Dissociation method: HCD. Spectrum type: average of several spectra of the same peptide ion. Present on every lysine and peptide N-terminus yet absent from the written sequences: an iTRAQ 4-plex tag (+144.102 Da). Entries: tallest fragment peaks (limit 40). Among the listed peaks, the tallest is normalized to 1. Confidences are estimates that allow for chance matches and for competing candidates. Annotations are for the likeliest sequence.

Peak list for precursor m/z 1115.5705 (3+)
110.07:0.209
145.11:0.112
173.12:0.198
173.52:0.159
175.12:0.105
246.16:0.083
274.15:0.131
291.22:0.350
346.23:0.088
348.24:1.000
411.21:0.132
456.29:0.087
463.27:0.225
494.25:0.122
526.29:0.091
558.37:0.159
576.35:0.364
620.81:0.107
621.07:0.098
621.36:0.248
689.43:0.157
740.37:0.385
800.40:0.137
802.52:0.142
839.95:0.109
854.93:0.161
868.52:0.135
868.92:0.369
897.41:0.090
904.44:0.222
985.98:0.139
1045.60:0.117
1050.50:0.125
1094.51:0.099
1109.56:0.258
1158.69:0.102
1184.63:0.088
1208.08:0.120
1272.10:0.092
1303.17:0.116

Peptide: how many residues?
It has 26 residues.

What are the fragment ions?
- 110.07: immonium H
- 145.11: tag ion
- 246.16: a1
- 274.15: b1
- 291.22: y1
- 348.24: y2
- 411.21: b2
- 463.27: y3
- 494.25: b3-18
- 526.29: b7-18^2
- 576.35: y4
- 689.43: y5
- 740.37: b5
- 800.40: b12^2
- 802.52: y6
- 868.92: b13^2
- 904.44: b14^2
- 985.98: b15^2
- 1045.60: y8
- 1050.50: b16^2
- 1109.56: p-18^3
- 1158.69: y9
- 1184.63: b8
- 1272.10: b20^2
- 1303.17: y21^2

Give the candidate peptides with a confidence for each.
{"EHTIDGKDATNEHAYESLNELILDGK": "confident"}